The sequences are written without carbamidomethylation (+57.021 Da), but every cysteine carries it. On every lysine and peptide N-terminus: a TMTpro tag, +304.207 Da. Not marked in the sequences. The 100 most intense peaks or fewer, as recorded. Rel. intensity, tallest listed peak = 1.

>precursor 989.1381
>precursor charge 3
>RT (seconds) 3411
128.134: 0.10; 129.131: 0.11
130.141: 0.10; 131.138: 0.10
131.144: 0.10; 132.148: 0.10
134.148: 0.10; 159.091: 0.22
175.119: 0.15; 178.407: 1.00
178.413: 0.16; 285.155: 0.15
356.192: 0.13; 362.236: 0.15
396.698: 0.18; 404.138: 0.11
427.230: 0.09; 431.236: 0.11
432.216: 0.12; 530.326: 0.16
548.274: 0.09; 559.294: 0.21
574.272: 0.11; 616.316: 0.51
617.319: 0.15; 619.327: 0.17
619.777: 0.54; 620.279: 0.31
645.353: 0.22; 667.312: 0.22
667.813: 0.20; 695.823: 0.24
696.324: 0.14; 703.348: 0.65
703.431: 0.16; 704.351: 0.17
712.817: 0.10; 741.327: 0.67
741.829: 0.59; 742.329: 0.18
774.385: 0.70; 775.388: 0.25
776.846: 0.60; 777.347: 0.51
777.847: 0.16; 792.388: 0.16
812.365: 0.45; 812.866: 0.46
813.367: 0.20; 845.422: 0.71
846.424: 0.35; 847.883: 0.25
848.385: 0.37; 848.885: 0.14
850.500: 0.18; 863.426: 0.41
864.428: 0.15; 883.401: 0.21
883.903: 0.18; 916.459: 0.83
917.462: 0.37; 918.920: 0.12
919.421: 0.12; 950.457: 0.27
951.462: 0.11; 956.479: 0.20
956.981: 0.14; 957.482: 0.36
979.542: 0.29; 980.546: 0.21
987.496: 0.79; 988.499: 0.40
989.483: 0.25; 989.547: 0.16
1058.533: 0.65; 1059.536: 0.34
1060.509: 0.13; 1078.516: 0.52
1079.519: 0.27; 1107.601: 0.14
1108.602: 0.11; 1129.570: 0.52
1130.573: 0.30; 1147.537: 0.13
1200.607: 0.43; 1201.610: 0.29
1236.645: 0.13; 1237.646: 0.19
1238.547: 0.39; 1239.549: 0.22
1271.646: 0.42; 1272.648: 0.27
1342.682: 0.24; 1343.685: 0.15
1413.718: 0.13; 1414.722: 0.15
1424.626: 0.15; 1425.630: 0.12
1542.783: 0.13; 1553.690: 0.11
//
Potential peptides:
* GPADM[+15.9949]ASQCWGAAAAAAAAAAASGGAQQR, 99%
Modifications: oxidation on M5
Molecular formula: C115[13C]7H194N38[15N]2O42S2
Theoretical neutral mass: 2964.3891 Da
Matched intensity: 56%
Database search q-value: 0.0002
Source protein: AT-rich interactive domain-containing protein 1A (ARID1A, O14497)
Position in protein: 328-356
Labelled peaks:
  128.13 reporter
  129.13 reporter
  130.14 reporter
  131.14 reporter
  131.14 reporter
  132.15 reporter
  134.15 reporter
  159.09 imm(W)
  175.12 y1
  285.16 internal-AAAA
  362.24 b1
  404.14 internal-CWG
  431.24 y3
  530.33 b3
  559.29 y5
  616.32 y6
  617.32 y6 isotope
  645.35 b4
  703.35 y7
  704.35 y7 isotope
  774.39 y8
  775.39 y8 isotope
  792.39 b5
  845.42 y9
  846.42 y9 isotope
  863.43 b6
  864.43 b6 isotope
  916.46 y10
  917.46 y10 isotope
  950.46 b7
  951.46 b7 isotope
  987.50 y11
  988.50 y11 isotope
  1058.53 y12
  1059.54 y12 isotope
  1060.51 b8-H2O
  1078.52 b8
  1079.52 b8 isotope
  1129.57 y13
  1130.57 y13 isotope
  1200.61 y14
  1201.61 y14 isotope
  1238.55 b9
  1239.55 b9 isotope
  1271.65 y15
  1272.65 y15 isotope
  1342.68 y16
  1343.69 y16 isotope
  1413.72 y17
  1414.72 y17 isotope
  1424.63 b10
  1425.63 b10 isotope

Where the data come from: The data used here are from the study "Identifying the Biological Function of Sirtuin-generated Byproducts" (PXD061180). The sample under study is from Homo sapiens. Sample conditions: strain: HCT116; material: cell lysate; extract: soluble fraction after 48-58 °C heat gradient; multiplexed treatments: water control, O-acetyl-ADP-ribose, ADP-ribose, nicotinamide, NAD, AMP (1 mM each). Digestion protease: trypsin. Instrument used: Orbitrap Fusion Lumos. Fragmentation used: HCD.